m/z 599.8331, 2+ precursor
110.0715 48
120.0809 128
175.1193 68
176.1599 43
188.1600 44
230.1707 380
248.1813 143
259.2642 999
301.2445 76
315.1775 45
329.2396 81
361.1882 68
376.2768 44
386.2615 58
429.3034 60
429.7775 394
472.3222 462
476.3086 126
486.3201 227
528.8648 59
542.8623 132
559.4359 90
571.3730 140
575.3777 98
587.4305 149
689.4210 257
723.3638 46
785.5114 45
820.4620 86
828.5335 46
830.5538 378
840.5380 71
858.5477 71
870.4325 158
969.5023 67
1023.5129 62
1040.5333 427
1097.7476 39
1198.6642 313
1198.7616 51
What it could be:
* [TMT6plex]-VFVNMFGR - very high, 99%
Modifications: a TMT 6/10/11-plex tag on the N-terminus | Calculated mass: 1197.6531 Da | Error: -1.2 ppm | Explained intensity: 29% | Cleavages seen: 6 of 7 | Source protein: Transcription termination/antitermination protein NusG (nusG, Q06795) | Measured neutral mass: 1197.652 Da | Residues whose order the peaks leave open: F6-G7
Peak assignments: imm. F = 120.0809, y1 = 175.1193, whole tag = 230.1707, a1 = 301.2445, b1 = 329.2396, b2 = 476.3086, b3 = 575.3777, b4 = 689.4210, y6 = 723.3638, b5 = 820.4620, y7 = 870.4325, parent = 1198.6642

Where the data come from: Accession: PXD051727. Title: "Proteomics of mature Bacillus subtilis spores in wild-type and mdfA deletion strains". This sample is of Bacillus subtilis PY79 origin. Sample conditions: strain: PY79; material: mature spores; extract: high pH reversed-phase peptide fraction; fraction: 8. The protein sample was treated with trypsin for digestion. Instrument of acquisition: Orbitrap Fusion.